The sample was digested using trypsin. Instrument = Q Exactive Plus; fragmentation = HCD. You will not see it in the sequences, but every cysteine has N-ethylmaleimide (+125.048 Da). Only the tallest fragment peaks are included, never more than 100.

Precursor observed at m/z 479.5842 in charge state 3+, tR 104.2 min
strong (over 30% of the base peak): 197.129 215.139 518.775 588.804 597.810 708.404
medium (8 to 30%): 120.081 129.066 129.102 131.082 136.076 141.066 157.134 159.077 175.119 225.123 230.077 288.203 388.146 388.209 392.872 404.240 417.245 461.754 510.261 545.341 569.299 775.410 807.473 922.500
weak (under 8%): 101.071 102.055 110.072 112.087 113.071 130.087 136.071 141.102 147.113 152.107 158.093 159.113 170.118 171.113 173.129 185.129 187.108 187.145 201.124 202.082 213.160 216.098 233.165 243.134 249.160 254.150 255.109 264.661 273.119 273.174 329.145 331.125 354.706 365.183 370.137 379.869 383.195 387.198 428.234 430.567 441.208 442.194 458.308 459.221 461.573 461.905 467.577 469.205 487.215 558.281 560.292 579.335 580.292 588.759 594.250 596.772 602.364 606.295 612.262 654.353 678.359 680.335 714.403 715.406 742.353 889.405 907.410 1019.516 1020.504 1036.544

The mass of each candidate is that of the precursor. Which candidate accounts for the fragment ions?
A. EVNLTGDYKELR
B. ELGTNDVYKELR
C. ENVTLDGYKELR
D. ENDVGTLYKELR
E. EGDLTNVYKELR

Best fit: B

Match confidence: secure
Peak assignments: {"y_10²⁺": 597.810, "a_2": 215.139, "y_8²⁺": 518.775, "y_5": 708.404, "y_10-H2O²⁺": 588.804, "y_2": 288.203, "b_2-H2O": 225.123, "y_1": 175.119, "Y immonium": 136.076, "y_9²⁺": 569.299, "y_4": 545.341, "int GT-CO": 131.082, "y_3": 417.245, "y_7²⁺": 461.754, "y_6": 807.473, "int GT-H2O": 141.066, "y_6²⁺": 404.240, "int GT": 159.077, "y_7": 922.500, "int ND": 230.077, "int GTND": 388.146, "y_8-NH3²⁺": 510.261, "a_1": 102.055, "y_8": 1036.544, "y_5²⁺": 354.706, "b_2": 243.134, "int NDV": 329.145, "b_4-H2O": 383.195, "int TND": 331.125, "int LG": 171.113, "y_1-NH3": 158.093, "R-NH3 immonium": 112.087, "y_8-NH3": 1019.516, "y_4²⁺": 273.174, "int GTN-H2O": 255.109, "y_9-H2O²⁺": 560.292, "int GTN": 273.119, "b_9": 1020.504, "y_9³⁺": 379.869, "y_11²⁺": 654.353, "y_4-NH3²⁺": 264.661, "b_6-H2O": 612.262, "int TN": 216.098, "int ND-CO": 202.082}